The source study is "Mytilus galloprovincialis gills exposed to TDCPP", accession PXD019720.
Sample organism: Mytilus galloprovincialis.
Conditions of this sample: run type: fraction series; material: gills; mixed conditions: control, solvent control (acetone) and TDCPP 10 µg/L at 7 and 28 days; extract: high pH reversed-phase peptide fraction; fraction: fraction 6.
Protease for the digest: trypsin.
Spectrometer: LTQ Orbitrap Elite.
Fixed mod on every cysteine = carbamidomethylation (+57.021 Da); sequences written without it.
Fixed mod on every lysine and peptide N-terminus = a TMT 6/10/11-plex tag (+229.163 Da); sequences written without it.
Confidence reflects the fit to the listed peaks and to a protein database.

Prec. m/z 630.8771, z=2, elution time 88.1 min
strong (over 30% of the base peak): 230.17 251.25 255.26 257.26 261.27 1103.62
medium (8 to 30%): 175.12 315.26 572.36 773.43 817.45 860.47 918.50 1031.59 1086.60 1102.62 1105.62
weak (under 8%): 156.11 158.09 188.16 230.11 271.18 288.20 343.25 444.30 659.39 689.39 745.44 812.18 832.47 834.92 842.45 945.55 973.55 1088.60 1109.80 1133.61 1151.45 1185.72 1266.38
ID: ITQSNSILR - 99%
PTMs: only the fixed ones | Chemical formula: C51[13C]4H98N15[15N]O17 | Monoisotopic mass: 1259.7400 Da | Error: -0.3 ppm | Intensity explained: 35% | Cleavages seen: 8 of 8 | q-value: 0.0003 | Neutral mass: 1259.740 Da | Stretches of unproven order: none
Annotated peaks:
ion	m/z
y1-NH3	158.09
y1	175.12
intact tag	230.17
y2-NH3	271.18
y2	288.20
a1	315.26
b1	343.25
b2	444.30
b3	572.36
b4	659.39
y6	689.39
a5	745.44
b5	773.43
y7	817.45
a6	832.47
b6-H2O	842.45
b6	860.47
y8	918.50
a7	945.55
b7	973.55